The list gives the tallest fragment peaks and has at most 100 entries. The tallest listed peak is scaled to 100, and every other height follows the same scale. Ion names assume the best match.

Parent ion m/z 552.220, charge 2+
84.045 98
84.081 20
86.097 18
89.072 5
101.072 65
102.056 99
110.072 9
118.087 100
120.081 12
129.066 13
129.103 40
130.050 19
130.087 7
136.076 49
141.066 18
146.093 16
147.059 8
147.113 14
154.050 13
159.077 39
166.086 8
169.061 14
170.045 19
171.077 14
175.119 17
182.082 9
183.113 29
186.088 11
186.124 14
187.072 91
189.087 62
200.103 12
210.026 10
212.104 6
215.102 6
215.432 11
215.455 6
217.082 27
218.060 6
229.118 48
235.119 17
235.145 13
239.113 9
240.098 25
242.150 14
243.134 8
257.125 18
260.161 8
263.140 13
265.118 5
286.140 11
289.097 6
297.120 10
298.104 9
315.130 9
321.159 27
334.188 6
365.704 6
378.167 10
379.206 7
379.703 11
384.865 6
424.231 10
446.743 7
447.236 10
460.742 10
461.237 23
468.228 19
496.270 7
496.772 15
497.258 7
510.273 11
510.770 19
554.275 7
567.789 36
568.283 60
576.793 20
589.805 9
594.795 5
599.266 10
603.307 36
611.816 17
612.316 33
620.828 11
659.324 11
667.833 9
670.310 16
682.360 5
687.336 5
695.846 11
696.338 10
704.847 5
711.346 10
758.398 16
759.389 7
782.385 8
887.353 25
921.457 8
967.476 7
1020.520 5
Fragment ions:
ion	m/z
immonium E	102.06
immonium E-H2O	84.05
a2	189.09
y1-H2O	129.10
b2	217.08
y2	321.16
y7	887.35
immonium K-NH3	84.08
y3	468.23
y5	670.31
y1	147.11
immonium F	120.08
y4	599.27
y1-NH3	130.09
Possible sequences: {"SEGC(cam)AMFC(pam)K": 0.40}

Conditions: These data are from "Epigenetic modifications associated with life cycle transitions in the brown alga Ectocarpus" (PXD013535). Derived from Ectocarpus siliculosus. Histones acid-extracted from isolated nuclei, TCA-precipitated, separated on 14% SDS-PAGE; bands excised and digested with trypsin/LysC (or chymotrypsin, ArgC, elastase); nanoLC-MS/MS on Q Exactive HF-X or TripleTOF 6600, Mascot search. Protein cleavage by trypsin. Run on Q Exactive HF-X, fragmented with HCD.